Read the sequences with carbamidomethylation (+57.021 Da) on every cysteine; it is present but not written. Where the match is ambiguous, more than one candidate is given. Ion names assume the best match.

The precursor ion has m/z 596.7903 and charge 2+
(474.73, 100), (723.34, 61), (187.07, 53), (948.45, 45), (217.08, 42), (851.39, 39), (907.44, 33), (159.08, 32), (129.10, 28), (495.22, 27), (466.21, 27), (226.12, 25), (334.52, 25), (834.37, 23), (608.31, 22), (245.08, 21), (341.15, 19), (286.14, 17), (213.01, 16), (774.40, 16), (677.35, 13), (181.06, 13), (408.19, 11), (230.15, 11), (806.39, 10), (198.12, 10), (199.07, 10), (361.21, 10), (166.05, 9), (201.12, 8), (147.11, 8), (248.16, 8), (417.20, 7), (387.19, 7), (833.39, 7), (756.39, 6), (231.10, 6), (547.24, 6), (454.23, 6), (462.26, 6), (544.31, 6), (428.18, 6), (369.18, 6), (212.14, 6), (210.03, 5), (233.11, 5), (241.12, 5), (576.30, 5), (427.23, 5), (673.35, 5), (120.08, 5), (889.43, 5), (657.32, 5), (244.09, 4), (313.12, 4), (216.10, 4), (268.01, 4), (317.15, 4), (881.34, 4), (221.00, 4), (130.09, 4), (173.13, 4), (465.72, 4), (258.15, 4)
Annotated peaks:
y2+ +VD	233.11
y3+ +K	361.21
y4+ +T	462.26
y5+ +N	576.30
y6+ +T	677.35
y7+ +E	806.39
y8+ +T	907.44
b2+ +DA	187.07
b3+ +V	286.14
b4+ +T	387.19
y8-H2O+	889.43
b4-H2O+	369.18
a2+	159.08
a3+	258.15
internal TNT	317.15
Peptide call: DAVTETNTKVD (0.99)
Theoretical neutral mass: 1191.5619 Da; Precursor mass error: +3.5 ppm; Backbone bonds with an ion: 8 of 10; Specificity: one end was not made by the enzyme

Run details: The peptides come from proteins digested with Asp-N. For these measurements the instrument was Orbitrap Exploris 480 and fragmentation was done by HCD.